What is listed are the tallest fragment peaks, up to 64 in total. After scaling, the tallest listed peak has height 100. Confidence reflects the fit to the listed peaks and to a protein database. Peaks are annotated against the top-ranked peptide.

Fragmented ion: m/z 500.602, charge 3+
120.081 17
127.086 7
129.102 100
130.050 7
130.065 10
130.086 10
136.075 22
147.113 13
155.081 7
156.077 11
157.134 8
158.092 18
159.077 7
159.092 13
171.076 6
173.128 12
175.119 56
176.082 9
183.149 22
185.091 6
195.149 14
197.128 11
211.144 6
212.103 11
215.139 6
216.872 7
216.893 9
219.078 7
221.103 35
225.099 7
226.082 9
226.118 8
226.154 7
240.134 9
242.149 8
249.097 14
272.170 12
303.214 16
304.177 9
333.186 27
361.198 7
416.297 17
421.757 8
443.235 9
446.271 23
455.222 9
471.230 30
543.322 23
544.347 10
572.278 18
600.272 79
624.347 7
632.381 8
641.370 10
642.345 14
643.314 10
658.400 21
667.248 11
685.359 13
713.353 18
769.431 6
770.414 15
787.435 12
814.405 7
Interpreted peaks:
| m/z | ion |
|---|---|
| 175.119 | y1 +R |
| 303.214 | y2 +K |
| 416.297 | y3 +L |
| 544.347 | y4 +Q |
| 658.400 | y5 +N |
| 787.435 | y6 +E |
| 471.230 | b4 |
| 600.272 | b5 +E |
| 713.353 | b6 +I |
| 158.092 | y1-NH3 |
| 641.370 | y5-NH3 |
| 769.431 | y6-H2O |
| 770.414 | y6-NH3 |
| 443.235 | a4 |
| 572.278 | a5 |
| 685.359 | a6 |
Call: ARNEEIENQLKR - high, 99%
Molecular formula: C61H106N22O22
Theoretical neutral mass: 1498.7852 Da
Matched intensity: 36%

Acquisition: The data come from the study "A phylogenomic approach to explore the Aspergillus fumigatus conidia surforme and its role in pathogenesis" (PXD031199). Sample conditions: material: conidial surface peptides (trypsin shaving); medium: potato dextrose agar. Digestion protease: trypsin. The data come from Q Exactive HF.